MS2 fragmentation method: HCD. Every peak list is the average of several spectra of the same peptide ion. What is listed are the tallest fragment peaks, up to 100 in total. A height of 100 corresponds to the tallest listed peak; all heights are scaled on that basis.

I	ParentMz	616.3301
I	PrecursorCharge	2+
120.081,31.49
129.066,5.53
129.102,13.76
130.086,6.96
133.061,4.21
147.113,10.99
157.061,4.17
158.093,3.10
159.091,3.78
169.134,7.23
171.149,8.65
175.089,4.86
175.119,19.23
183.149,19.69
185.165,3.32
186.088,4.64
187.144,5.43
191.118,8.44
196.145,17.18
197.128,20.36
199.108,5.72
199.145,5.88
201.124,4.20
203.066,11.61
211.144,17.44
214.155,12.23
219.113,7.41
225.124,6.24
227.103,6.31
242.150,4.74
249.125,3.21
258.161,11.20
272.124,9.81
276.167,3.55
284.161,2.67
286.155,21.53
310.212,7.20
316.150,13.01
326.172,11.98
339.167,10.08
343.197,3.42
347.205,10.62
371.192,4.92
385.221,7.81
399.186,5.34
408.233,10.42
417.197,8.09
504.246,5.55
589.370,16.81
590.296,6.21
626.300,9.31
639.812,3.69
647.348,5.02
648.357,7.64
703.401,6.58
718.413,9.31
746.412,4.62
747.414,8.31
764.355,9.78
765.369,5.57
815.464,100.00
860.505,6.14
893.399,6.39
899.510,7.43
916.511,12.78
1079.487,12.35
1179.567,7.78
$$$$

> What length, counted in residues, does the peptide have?
A total of 11 residues.

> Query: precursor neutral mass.
With 1.00728 as the proton mass, (m/z − 1.00728) × 2 = 1230.646 Da.

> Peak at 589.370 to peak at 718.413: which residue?
A residue mass of 129.043, that of glutamate (E), matches the observed gap of 129.043.

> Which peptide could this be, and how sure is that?
SDLTPETLVTR
Reliability: 99%

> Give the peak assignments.
175.119: y1
276.167: y2
589.370: y5
718.413: y6
815.464: y7
408.233: y7++
916.511: y8
203.066: b2
316.150: b3
417.197: b4
158.093: y1-NH3
258.161: y2-H2O
399.186: b4-H2O

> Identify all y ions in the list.
y1, y2, y5, y6, y7 and y8.